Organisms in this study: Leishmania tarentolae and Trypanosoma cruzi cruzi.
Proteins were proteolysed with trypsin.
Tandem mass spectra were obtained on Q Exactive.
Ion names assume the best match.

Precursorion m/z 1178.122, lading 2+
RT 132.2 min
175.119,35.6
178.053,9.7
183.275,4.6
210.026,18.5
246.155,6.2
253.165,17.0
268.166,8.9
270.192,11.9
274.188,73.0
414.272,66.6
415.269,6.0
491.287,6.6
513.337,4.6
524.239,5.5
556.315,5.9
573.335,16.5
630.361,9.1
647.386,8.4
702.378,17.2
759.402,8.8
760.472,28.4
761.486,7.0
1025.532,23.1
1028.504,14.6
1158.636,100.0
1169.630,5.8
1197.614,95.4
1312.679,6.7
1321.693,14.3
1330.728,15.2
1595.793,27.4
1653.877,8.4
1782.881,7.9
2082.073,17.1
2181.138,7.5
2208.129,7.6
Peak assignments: 175.119 -> y1; 253.165 -> b2-NH3; 270.192 -> b2; 274.188 -> y2; 491.287 -> int(YTLL); 524.239 -> int(PPEEA); 556.315 -> y5-NH3; 573.335 -> y5; 630.361 -> b5-NH3; 647.386 -> b5; 702.378 -> y6; 760.472 -> b6; 1025.532 -> y9; 1158.636 -> b9; 1169.630 -> precursor-NH3++; 1197.614 -> y11; 1330.728 -> b11; 1595.793 -> y14; 1653.877 -> b14; 1782.881 -> b15; 2082.073 -> b18; 2181.138 -> b19
Potential peptides:
1. LRYTLLPWDATPPEEAVEVR: 90%
Chemical formula: C108H167N27O32; Matched intensity: 75%; Protein: Enoyl-CoA hydratase/isomerase domain-containing protein (LtaPh_3633800, A0A640KUU3); Protein positions: 581-600; Organism: Leishmania tarentolae; Neutral mass: 2354.229 Da